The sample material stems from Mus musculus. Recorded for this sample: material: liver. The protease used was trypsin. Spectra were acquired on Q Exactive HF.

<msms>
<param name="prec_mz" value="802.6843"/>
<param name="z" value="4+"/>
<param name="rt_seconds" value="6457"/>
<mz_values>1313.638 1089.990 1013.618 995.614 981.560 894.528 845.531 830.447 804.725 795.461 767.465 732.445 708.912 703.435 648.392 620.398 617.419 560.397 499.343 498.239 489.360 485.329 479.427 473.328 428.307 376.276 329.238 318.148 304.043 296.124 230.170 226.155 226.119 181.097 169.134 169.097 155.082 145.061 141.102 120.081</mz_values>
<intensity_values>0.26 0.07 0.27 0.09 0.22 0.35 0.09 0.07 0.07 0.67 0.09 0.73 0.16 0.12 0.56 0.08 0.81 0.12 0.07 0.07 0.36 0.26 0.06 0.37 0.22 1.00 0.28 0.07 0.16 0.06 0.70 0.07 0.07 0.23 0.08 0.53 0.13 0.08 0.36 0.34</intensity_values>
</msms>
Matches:
1. (+229.16)-VVGYFVSGC(+57.02)DPTIM(+15.99)GIGPVPAIN(+0.98)GALK(+229.16) (65%)
2. (+229.16)-VVGYFVSGC(+57.02)DPTIMGIGP(+15.99)VPAIN(+0.98)GALK(+229.16) (15%)
3. (+229.16)-VVGYFVSGC(+57.02)DP(+15.99)TIMGIGPVPAIN(+0.98)GALK(+229.16) (15%)
The peaks do not settle the modification site.
From protein: 3-ketoacyl-CoA thiolase, mitochondrial (Acaa2, Q8BWT1); Protein positions: 279-305; Species: Mus musculus; Precursor neutral mass: 3206.708 Da
Peak annotations (best match): 376.28 = y1, 489.36 = y2, 560.40 = y3, 617.42 = y4, 732.45 = y5, 845.53 = y6, 1013.62 = y8, 329.24 = b1, 428.31 = b2, 485.33 = b3, 648.39 = b4, 795.46 = b5, 894.53 = b6, 981.56 = b7, 1313.64 = b10, 620.40 = a4, 767.47 = a5, 141.10 = internal PA-CO, 145.06 = internal SG, 155.08 = internal GP, 169.10 = internal PA, 318.15 = internal IM(+15.99)G, 120.08 = imm. F, 230.17 = cleaved tag